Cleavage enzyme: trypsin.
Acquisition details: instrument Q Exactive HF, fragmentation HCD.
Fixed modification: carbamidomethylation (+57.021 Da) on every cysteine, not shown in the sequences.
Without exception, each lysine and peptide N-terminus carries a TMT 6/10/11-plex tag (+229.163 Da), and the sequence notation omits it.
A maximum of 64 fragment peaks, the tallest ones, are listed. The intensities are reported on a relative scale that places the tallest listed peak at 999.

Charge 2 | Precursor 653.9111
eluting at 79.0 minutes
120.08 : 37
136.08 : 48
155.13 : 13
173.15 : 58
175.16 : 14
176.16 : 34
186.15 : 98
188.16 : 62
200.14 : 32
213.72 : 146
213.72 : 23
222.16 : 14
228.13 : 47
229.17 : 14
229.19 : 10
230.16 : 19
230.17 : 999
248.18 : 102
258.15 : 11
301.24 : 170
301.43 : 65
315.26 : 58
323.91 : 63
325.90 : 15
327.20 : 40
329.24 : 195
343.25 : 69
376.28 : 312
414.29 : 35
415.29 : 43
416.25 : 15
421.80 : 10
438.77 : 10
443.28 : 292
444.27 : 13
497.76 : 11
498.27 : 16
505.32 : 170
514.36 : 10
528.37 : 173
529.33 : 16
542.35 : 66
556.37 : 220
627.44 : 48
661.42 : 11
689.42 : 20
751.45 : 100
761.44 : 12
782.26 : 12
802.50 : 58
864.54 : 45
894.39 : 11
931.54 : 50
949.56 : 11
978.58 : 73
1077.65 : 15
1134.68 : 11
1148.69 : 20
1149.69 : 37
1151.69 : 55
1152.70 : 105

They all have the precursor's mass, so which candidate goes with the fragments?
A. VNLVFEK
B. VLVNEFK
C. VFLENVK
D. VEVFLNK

A

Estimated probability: 0.90
Assignments:
immonium F 120.08
internal-NL-CO 200.14
internal-NL 228.13
cleaved tag 230.17
a1 301.24
internal-NLV 327.20
b1 329.24
y1 376.28
a2 415.29
b2 443.28
y2 505.32
a3 528.37
b3 556.37
y4 751.45
b5 802.50
y5 864.54
b6 931.54
y6 978.58